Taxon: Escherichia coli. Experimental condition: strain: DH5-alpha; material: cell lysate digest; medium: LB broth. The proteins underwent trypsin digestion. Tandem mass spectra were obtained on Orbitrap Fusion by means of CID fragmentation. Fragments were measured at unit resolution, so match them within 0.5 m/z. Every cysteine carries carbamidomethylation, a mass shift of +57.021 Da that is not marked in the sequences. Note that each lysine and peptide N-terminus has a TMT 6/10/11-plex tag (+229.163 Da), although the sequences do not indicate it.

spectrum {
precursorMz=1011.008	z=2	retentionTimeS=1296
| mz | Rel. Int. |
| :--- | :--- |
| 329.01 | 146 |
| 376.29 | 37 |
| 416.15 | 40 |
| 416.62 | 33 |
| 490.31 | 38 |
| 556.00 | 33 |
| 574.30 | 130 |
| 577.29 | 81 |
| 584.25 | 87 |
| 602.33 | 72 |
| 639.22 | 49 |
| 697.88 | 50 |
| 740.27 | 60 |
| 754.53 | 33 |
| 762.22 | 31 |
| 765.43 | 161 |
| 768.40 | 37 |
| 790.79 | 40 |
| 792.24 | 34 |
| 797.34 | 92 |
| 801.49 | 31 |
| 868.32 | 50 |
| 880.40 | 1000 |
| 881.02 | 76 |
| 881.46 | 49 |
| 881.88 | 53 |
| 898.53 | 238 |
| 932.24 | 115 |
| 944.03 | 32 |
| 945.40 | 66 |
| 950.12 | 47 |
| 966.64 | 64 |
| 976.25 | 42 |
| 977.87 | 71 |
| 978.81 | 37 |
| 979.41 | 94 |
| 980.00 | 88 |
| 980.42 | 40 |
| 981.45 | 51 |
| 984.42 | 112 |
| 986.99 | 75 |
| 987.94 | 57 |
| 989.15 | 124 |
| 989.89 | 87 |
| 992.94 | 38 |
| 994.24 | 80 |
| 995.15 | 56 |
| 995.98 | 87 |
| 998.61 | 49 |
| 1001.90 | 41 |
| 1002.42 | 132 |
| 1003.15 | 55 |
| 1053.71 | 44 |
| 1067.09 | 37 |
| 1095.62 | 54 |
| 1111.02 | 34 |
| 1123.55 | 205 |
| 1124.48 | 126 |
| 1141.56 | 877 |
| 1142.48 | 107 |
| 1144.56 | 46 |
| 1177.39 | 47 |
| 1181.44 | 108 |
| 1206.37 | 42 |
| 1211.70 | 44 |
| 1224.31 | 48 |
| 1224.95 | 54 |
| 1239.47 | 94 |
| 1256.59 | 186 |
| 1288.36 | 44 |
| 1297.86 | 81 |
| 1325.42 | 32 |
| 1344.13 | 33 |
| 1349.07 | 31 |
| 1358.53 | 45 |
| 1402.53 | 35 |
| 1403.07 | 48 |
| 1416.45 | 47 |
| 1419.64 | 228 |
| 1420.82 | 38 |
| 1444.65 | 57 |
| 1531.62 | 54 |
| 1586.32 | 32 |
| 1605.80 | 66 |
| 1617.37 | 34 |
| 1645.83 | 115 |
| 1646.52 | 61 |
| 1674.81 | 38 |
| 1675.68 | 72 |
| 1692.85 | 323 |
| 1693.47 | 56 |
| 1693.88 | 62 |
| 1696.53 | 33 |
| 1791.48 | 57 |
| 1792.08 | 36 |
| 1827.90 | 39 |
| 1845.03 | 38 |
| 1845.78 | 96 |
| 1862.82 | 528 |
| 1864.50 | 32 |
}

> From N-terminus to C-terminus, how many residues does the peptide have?
Length: 13 residues.

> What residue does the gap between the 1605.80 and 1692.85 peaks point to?
The gap is 87.05, which matches serine (S), residue mass 87.03.

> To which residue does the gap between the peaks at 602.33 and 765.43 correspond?
The spacing comes out at 163.10. That corresponds to tyrosine (Y), residue mass 163.06.

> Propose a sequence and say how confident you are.
VSWYDNETGYSNK, probability 99%

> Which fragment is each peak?
376.29 y1 | 490.31 y2 | 577.29 y3 | 740.27 y4 | 797.34 y5 | 898.53 y6 | 1141.56 y8 | 1256.59 y9 | 1419.64 y10 | 1605.80 y11 | 1692.85 y12 | 416.15 b2 | 602.33 b3 | 765.43 b4 | 880.40 b5 | 1123.55 b7 | 1444.65 b10 | 1531.62 b11 | 1645.83 b12 | 1239.47 y9-NH3 | 1674.81 y12-H2O | 1675.68 y12-NH3 | 584.25 b3-H2O | 574.30 a3 | 1124.48 b7 iso1 | 1142.48 y8 iso1 | 1420.82 y10 iso1

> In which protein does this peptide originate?
Glyceraldehyde-3-phosphate dehydrogenase A (gapA, P0A9B4), residues 309 to 321.

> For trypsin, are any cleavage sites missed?
No site was missed.